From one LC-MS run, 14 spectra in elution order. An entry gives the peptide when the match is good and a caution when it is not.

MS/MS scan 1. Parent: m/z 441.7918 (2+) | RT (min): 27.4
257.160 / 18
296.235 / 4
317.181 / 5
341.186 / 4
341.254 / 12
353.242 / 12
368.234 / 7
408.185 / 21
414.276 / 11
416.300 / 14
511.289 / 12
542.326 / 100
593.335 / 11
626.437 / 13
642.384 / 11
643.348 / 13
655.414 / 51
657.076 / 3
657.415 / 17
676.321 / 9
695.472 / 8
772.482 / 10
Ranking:
  VKLPIGQK: 90%
Modified residues: none; Precursor mass error: -0.9 ppm; Share of listed intensity explained: 50%; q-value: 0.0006; Species: Flavobacterium johnsoniae
Fragment annotation: y2-H2O (257.160); b3 (341.254); y5 (542.326); y6 (655.414)

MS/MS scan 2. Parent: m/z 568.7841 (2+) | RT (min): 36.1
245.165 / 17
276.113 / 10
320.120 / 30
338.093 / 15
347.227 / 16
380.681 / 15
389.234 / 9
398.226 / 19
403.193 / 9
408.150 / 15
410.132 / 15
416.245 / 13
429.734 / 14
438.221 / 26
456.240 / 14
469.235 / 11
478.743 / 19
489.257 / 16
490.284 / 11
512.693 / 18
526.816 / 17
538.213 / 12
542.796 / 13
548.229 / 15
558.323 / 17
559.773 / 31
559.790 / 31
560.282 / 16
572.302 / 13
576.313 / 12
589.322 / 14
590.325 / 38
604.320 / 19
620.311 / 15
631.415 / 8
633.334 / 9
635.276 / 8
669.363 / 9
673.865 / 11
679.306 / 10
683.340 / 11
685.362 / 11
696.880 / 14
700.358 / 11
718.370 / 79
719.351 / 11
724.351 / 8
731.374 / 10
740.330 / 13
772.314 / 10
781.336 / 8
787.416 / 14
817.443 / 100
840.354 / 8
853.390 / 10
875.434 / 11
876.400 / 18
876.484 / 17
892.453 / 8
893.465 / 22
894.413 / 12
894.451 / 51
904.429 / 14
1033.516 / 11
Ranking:
  DGFVENQLSK: 90%
Modified residues: none; Precursor mass error: +2.4 ppm; Share of listed intensity explained: 29%; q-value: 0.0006
Fragment annotation: b3 (320.120); y3 (347.227); b5 (548.229); precursor-H2O++ (559.773); y5-NH3 (572.302); y5 (589.322); y6-H2O (700.358); y6 (718.370); b7-H2O (772.314); y7 (817.443)

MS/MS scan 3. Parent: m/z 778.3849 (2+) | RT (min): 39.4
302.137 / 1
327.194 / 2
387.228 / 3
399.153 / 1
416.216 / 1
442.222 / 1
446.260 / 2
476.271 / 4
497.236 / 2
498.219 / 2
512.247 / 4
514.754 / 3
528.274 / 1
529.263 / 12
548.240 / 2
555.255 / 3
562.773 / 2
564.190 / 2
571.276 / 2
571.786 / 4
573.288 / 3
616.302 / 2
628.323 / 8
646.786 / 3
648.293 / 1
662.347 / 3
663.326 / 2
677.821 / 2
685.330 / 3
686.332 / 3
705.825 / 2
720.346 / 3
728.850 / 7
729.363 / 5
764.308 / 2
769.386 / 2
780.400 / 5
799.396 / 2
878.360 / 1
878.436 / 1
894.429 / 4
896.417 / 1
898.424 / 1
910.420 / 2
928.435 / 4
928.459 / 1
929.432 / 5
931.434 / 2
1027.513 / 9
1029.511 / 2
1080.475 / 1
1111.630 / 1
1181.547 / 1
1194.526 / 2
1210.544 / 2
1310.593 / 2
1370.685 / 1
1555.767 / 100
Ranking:
  QGLTEVGYEVSM[Oxidation]VK: 90%
Modified residues: oxidation on M12; Precursor mass error: -3.0 ppm; Share of listed intensity explained: 52%; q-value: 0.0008; Species: Flavobacterium johnsoniae
Fragment annotation: b5 (529.263); b6 (628.323); precursor-H2O++ (769.386); y8 (928.435); y9 (1027.513); b12 (1310.593); y12 (1370.685); precursor (1555.767)

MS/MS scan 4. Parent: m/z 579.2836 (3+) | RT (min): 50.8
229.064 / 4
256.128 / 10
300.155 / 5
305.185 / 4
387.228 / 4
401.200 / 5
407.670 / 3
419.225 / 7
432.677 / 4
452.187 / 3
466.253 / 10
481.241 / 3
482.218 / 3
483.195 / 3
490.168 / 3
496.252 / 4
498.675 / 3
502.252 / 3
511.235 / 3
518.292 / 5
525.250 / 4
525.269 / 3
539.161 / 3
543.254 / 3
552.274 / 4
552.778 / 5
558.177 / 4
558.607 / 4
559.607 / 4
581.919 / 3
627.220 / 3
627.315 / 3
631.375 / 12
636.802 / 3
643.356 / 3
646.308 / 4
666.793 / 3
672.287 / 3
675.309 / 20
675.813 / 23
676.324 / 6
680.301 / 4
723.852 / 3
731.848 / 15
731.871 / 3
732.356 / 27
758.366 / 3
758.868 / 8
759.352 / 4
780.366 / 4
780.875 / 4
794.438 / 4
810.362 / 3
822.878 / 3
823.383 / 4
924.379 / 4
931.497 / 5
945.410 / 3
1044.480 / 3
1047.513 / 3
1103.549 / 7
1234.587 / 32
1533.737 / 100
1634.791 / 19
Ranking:
  TTAIDMGDHYLVNGTK: 99%
Modified residues: none; Precursor mass error: +2.5 ppm; Share of listed intensity explained: 66%; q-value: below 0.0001
Fragment annotation: b3-H2O (256.128); internal AID (300.155); y3 (305.185); b4 (387.228); internal TAID (401.200); y4 (419.225); y8++ (466.253); b5 (502.252); y5 (518.292); y10++ (552.274); y6 (631.375); y12-NH3++ (666.793); y12++ (675.309); y12++ isotope (675.813); y13++ (731.848); y14-H2O++ (758.366); y14-NH3++ (758.868); y7 (794.438); b9-H2O (924.379); y8 (931.497); y10 (1103.549); y11 (1234.587); y14 (1533.737); y15 (1634.791)

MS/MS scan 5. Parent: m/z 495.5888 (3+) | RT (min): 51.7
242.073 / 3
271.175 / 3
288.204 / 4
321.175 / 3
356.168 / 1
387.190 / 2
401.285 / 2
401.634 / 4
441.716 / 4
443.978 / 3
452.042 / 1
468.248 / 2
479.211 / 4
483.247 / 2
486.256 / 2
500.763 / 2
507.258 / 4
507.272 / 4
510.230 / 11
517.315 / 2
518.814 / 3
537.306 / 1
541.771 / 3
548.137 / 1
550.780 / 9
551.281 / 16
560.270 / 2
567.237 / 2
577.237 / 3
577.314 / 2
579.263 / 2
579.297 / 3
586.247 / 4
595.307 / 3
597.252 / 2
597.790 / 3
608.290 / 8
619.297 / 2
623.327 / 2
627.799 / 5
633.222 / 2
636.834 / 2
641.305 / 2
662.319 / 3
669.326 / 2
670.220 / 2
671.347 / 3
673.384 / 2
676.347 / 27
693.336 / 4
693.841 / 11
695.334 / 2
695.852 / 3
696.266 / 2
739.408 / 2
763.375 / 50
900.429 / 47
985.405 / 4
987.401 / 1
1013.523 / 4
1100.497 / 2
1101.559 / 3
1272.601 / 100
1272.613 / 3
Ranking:
  VIGDSLHSC[Carbamidomethyl]DLLR: 99%
Modified residues: carbamidomethylation on C9; Precursor mass error: -0.5 ppm; Share of listed intensity explained: 65%; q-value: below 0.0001; Species: Flavobacterium johnsoniae
Fragment annotation: y2-NH3 (271.175); y2 (288.204); y3 (401.285); y7-H2O++ (441.716); y8++ (507.258); y9-H2O++ (541.771); y9++ (550.780); y10++ (608.290); y11-H2O++ (627.799); y5 (676.347); y12++ (693.336); y6 (763.375); y7 (900.429); y8 (1013.523); y11 (1272.601)

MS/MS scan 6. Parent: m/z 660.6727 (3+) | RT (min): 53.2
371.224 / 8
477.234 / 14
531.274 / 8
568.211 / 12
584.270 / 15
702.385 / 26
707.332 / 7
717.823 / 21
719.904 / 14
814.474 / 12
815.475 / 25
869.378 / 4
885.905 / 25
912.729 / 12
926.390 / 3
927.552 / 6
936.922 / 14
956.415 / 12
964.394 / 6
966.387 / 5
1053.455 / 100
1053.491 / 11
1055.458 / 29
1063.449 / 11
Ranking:
  EKSVSGIIIPSYNDSNTR: 90%
Modified residues: none; Precursor mass error: +0.1 ppm; Share of listed intensity explained: 39%; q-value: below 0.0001
Fragment annotation: y4 (477.234); b5 (531.274); b8 (814.474); y7 (869.378); b9 (927.552); y8 (956.415); y9 (1053.455)

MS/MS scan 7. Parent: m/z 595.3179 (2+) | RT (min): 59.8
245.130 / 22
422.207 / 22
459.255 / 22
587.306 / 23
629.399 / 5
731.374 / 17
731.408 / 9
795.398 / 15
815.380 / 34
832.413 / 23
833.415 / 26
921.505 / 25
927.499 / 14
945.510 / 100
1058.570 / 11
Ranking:
  MILTLNDDVR: 90%
Modified residues: none; Precursor mass error: +3.4 ppm; Share of listed intensity explained: 66%; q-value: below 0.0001
Fragment annotation: b2 (245.130); b4 (459.255); y6 (731.374); y7-NH3 (815.380); y7 (832.413); y8-H2O (927.499); y8 (945.510); y9 (1058.570)

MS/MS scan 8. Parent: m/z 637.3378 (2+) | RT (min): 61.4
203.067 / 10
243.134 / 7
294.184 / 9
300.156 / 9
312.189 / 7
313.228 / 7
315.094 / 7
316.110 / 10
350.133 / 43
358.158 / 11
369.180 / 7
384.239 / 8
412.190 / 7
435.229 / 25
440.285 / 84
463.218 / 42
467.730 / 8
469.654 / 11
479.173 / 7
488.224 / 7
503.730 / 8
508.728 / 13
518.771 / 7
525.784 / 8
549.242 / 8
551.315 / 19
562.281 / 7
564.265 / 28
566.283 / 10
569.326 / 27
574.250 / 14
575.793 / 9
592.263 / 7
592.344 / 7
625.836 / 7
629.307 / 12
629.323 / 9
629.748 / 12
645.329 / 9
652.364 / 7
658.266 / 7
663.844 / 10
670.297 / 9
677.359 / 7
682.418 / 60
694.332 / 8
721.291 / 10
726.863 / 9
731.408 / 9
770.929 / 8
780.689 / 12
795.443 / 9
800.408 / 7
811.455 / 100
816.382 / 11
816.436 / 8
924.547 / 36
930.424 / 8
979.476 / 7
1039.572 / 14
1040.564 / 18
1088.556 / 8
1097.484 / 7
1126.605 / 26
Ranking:
  FSDIELEPPVK: 99%
Modified residues: none; Precursor mass error: +0.7 ppm; Share of listed intensity explained: 56%; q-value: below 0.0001; Species: Flavobacterium johnsoniae
Fragment annotation: internal SD (203.067); internal IE (243.134); internal PPV (294.184); b3 (350.133); y4 (440.285); b4 (463.218); y5-H2O (551.315); a5 (564.265); y5 (569.326); b5-H2O (574.250); b5 (592.263); y6 (682.418); y7 (811.455); b7-H2O (816.382); y8 (924.547); y9 (1039.572); y10 (1126.605)

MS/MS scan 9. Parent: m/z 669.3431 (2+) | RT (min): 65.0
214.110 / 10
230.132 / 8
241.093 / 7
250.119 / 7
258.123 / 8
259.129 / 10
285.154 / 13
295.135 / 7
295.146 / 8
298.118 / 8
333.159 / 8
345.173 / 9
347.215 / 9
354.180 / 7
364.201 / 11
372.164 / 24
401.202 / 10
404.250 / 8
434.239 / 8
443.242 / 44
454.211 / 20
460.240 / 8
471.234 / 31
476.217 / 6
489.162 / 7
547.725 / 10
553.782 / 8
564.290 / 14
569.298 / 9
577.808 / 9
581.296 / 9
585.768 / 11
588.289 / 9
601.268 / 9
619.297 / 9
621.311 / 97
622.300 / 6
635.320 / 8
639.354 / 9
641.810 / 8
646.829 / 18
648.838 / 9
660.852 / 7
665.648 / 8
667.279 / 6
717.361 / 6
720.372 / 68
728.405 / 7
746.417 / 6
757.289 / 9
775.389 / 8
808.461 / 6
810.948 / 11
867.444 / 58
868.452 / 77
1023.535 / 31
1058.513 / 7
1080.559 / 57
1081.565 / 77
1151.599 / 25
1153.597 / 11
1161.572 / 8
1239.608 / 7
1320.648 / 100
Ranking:
  WAGGVFVGQNFR: 99%
Modified residues: none; Precursor mass error: +3.0 ppm; Share of listed intensity explained: 49%; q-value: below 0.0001; Species: Flavobacterium johnsoniae
Fragment annotation: a2 (230.132); b2 (258.123); internal VGQ (285.154); b4 (372.164); a5 (443.242); b5 (471.234); y4 (564.290); y5 (621.311); b7 (717.361); y6 (720.372); y7 (867.444); y9 (1023.535); y10 (1080.559); y10 isotope (1081.565); y11 (1151.599)

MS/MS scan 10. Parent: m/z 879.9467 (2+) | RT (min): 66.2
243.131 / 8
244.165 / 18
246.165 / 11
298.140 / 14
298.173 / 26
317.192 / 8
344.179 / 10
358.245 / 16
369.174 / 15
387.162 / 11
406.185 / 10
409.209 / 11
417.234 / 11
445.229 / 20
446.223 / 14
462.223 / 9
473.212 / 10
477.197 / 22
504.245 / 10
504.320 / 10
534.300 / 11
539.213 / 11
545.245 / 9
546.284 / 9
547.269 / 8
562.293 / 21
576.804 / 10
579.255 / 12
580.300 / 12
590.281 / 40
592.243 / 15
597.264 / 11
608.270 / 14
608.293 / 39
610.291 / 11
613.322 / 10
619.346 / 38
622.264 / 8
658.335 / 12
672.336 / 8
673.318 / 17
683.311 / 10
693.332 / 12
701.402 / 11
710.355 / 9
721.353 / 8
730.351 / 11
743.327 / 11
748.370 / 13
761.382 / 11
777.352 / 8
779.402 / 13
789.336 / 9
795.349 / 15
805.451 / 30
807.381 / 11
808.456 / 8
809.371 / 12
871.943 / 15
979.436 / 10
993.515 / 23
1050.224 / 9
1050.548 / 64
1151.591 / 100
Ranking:
  TTIEYTGSTSVDFIPK: 99%
Modified residues: none; Precursor mass error: +3.7 ppm; Share of listed intensity explained: 43%; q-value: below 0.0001
Fragment annotation: y2 (244.165); b3-H2O (298.173); internal TIE (344.179); a4 (417.234); b4 (445.229); y4 (504.320); a5 (580.300); b5-H2O (590.281); b5 (608.293); y5 (619.346); y7 (805.451); y9 (993.515); y10 (1050.548); y11 (1151.591)

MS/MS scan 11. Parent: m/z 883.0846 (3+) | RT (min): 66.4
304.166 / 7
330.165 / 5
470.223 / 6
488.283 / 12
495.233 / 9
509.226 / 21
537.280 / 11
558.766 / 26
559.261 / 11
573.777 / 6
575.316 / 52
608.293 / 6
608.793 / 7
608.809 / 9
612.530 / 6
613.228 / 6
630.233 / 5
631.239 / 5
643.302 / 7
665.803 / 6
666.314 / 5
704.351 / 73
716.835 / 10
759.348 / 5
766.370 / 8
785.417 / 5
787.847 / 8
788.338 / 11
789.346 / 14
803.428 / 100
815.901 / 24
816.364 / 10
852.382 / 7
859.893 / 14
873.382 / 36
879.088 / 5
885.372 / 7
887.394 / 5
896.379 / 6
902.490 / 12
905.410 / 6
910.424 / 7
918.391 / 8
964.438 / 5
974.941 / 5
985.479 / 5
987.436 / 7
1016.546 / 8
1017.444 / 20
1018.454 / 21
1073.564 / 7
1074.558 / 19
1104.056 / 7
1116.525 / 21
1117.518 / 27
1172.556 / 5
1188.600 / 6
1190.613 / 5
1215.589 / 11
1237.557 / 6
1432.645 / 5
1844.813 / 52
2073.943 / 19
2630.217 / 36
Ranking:
  VMKDDAEEVVVDEDGNVVESAIER: 99%
Modified residues: none; Precursor mass error: -0.4 ppm; Share of listed intensity explained: 68%; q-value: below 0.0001; Species: Flavobacterium johnsoniae
Fragment annotation: y2 (304.166); y4 (488.283); b9++ (509.226); y10++ (537.280); b10++ (558.766); y5 (575.316); b11++ (608.293); b11++ isotope (608.793); b12++ (665.803); y6 (704.351); y13++ (716.835); y14++ (766.370); y7-H2O (785.417); b14++ (787.847); b7 (789.346); y7 (803.428); y15++ (815.901); b15++ (816.364); b16++ (873.382); y8 (902.490); b8 (918.391); y18-H2O++ (985.479); y9 (1016.546); b9 (1017.444); b9 isotope (1018.454); y10 (1073.564); b10 (1116.525); b22++ (1172.556); y11 (1188.600); b11 (1215.589); y13 (1432.645); b17 (1844.813)

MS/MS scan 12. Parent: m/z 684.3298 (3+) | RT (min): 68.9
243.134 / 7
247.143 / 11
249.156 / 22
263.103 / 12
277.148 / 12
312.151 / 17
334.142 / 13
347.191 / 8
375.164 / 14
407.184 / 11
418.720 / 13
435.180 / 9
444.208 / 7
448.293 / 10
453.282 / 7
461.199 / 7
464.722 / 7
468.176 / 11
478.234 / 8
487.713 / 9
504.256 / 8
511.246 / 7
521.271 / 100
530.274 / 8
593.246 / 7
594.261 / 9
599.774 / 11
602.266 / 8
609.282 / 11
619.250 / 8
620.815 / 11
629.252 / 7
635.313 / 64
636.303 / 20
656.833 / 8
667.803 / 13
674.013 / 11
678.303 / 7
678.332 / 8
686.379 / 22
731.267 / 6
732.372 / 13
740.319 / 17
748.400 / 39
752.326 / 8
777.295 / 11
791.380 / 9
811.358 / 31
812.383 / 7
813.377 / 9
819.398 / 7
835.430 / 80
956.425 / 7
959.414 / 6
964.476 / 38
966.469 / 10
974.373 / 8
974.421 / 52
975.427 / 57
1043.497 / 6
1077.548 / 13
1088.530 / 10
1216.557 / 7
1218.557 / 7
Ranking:
  KAYDDFAYLESINPNYK: 99%
Modified residues: none; Precursor mass error: -0.4 ppm; Share of listed intensity explained: 61%; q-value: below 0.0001
Fragment annotation: internal LE (243.134); internal DF (263.103); internal DFA (334.142); internal PNY (375.164); internal ESIN (444.208); b4-NH3 (461.199); b4 (478.234); b8++ (487.713); y4 (521.271); y9-H2O++ (530.274); b5 (593.246); b10-H2O++ (599.774); y10++ (620.815); y5 (635.313); precursor-H2O+++ (678.332); b6 (740.319); y6 (748.400); b7 (811.358); y7 (835.430); b8-H2O (956.425); y8 (964.476); b8 (974.421); b8 isotope (975.427); y9 (1077.548); b10 (1216.557)

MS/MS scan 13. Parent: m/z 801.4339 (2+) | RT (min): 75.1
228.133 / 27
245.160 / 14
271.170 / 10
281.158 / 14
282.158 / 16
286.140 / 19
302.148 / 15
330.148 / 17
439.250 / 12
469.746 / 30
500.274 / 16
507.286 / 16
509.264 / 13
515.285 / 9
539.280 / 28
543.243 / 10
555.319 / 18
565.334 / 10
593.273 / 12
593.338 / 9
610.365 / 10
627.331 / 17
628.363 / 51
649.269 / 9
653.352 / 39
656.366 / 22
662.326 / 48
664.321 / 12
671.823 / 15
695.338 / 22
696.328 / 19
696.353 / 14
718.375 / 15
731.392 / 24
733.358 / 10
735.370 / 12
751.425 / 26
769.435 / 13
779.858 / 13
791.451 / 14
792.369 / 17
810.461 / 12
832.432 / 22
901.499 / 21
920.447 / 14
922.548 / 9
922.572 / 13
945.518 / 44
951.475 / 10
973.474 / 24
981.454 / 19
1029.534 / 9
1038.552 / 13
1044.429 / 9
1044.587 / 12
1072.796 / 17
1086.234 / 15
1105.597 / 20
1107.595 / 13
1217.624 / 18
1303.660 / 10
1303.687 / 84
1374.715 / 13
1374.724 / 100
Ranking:
  NIAPTFGGINLEDIK: 90%
Modified residues: none; Precursor mass error: +4.5 ppm; Share of listed intensity explained: 23%; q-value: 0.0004
Fragment annotation: b2 (228.133); b3-H2O (281.158); y6 (731.392); y8 (901.499); y10 (1105.597); y12 (1303.687); y13 (1374.724)
Another precursor seems to contribute: LGTLDGVLVAPGFGER [z=2] - b5 (500.274); y6 (662.326); y7 (733.358); y8 (832.432); y9 (945.518); y10 (1044.587)

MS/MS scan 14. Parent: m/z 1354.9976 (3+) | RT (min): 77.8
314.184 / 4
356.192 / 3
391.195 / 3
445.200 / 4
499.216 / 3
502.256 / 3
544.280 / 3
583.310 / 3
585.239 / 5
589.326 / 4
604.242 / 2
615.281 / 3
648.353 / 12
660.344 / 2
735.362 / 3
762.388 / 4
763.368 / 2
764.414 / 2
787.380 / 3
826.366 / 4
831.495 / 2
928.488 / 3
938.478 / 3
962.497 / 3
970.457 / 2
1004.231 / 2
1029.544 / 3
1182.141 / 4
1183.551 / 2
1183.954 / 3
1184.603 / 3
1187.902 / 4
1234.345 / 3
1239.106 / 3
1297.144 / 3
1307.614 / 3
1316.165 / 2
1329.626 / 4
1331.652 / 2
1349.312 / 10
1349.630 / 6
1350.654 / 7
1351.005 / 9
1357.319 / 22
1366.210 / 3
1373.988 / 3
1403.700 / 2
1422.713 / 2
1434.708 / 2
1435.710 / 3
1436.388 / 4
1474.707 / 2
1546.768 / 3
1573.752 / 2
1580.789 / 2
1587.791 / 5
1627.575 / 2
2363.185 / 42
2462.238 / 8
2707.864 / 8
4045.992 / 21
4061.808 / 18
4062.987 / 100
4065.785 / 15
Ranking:
  AQAAASDPNFNIQSWVPTAGYVANGVVNTGTAQNPNYVR: 60%
Fragment annotation: internal NIQ (356.192); internal AGYV (391.195); b7 (615.281); y5 (648.353); y6 (762.388); b9 (826.366); y18-H2O++ (928.488); b12-NH3 (1183.551); y25-NH3++ (1316.165); precursor-NH3+++ (1349.312); y23 (2363.185); y24 (2462.238); precursor (4062.987)

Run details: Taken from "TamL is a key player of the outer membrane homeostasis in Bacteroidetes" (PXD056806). Material from Flavobacterium johnsoniae was analysed. The study asks what the TamA-like lipoprotein TamL does in the Bacteroidota Flavobacterium johnsoniae, using an IPTG-controlled TamL depletion strain. Cells were grown with IPTG (TamL expressed) or without it (TamL depleted), and outer membrane fractions and outer membrane vesicles were compared by label-free proteomics, with lipidomics and pull-downs as further analyses. Sample details: medium: CYE medium. Protein cleavage by trypsin. The mass spectrometer used for acquisition was timsTOF Pro.